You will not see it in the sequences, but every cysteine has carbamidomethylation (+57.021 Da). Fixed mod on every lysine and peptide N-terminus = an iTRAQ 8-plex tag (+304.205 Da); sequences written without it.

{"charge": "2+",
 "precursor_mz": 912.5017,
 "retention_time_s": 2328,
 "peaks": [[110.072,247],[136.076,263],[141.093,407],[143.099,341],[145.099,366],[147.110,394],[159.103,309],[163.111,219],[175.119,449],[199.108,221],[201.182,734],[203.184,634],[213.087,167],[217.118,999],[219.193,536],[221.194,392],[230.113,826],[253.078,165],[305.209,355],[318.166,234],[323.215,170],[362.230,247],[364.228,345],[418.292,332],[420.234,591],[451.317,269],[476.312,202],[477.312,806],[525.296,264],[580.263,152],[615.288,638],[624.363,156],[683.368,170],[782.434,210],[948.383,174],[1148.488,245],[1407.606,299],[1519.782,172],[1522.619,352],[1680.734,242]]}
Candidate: YGVVIYDDSGK (0.55); M[+15.9949]LGERRHVGGHVR (0.20)
Matched peaks under the best match: 136.076: imm. Y; 451.317: y1; 525.296: b2; 624.363: b3

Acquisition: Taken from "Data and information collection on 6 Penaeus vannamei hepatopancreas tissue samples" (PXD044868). The sample is from Penaeus vannamei. Experimental condition: material: hepatopancreas; treatment: white spot syndrome virus infection; time: 12 h post infection. Proteins were proteolysed with trypsin. The spectra were recorded on Q Exactive HF.